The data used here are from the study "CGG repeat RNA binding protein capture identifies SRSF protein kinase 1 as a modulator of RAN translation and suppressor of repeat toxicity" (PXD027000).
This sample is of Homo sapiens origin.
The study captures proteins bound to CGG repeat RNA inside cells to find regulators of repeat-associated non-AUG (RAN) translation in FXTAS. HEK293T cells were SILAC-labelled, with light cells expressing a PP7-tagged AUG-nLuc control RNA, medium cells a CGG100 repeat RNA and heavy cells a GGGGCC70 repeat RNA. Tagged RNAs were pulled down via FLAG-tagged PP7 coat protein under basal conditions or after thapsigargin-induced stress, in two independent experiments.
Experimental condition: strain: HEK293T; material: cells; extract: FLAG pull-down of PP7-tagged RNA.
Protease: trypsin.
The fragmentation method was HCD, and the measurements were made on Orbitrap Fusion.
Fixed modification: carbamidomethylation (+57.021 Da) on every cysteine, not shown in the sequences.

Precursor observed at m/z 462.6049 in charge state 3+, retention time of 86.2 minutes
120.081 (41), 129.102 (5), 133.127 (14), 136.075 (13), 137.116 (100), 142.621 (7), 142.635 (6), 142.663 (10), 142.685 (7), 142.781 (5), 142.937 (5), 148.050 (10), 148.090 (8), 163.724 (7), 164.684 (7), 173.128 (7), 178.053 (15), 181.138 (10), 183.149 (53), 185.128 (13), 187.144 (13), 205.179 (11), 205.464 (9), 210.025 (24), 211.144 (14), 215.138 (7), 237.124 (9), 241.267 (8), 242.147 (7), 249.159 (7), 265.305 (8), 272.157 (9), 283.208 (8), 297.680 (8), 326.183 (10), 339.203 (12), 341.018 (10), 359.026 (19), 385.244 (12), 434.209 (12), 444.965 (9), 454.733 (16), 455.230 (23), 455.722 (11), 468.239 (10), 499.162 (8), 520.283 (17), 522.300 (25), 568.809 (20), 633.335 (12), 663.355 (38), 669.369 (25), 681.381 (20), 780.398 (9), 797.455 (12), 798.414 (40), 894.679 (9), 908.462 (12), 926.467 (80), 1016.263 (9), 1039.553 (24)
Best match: K(+8.01)LPIQEFHLSR(+10.01) (99%)
PTMs: a heavy SILAC label on K1 and a heavy SILAC label on R11; Formula: C51[13C]12H102N12[15N]6O16; Precursor error: -1.2 ppm; Backbone bonds with an ion: 9 of 10; Source protein: Flap endonuclease 1 (FEN1, P39748); Location: 201-211
Identified fragments:
926.47	y7
120.08	immonium F
798.41	y6
522.30	y4
669.37	y5
1039.55	y8
455.23	y7-NH3(2+)
568.81	y9(2+)
520.28	y8(2+)
454.73	y7-H2O(2+)
185.13	y1
908.46	y7-H2O
339.20	internal-PIQ
385.24	y3
326.18	y5-H2O(2+)
272.16	y2
780.40	y6-H2O